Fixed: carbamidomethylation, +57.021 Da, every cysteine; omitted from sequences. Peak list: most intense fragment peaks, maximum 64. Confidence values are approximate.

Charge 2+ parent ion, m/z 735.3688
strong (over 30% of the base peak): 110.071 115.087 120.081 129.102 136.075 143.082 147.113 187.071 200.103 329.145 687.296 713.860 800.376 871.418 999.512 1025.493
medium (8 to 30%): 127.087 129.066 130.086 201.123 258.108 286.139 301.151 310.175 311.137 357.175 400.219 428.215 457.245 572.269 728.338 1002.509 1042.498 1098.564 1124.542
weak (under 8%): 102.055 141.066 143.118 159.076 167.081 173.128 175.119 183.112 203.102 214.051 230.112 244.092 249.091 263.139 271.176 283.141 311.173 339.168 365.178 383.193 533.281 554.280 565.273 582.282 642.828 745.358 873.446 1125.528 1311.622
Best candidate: AAGEVK[Carbamyl]ALDDFYK
Match probability: 0.85
Competing matches: [Carbamyl]-AAGEVKALDDFYK, probability 0.10
Molecular formula: C66H100N16O22
Explained intensity: 68%
Bonds covered: 11 of 12
Protein match: Protein pelota homolog (PELO, Q9BRX2)
Taxon: Homo sapiens
Residues the ladder does not order: none
Fragment matches under the best match:
102.06	immonium E
115.09	a2
120.08	immonium F
129.07	int. AG
129.10	y1-H2O
130.09	y1-NH3
136.08	immonium Y
143.08	b2
147.11	y1
159.08	int. GE-CO
187.07	int. GE
200.10	b3
258.11	int. AGE
271.18	int. VK[Carbamyl]
286.14	int. GEV
301.15	a4
310.18	y2
311.14	b4-H2O
329.15	b4
357.18	int. AGEV
400.22	a5
428.22	b5
457.25	y3
572.27	y4
582.28	b6-NH3
687.30	y5
800.38	y6
871.42	y7
1025.49	y8-NH3

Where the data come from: Organism of origin: Homo sapiens. Sample details: strain: LoVo. Peptides were generated by digestion with trypsin. Method used for fragmentation: HCD.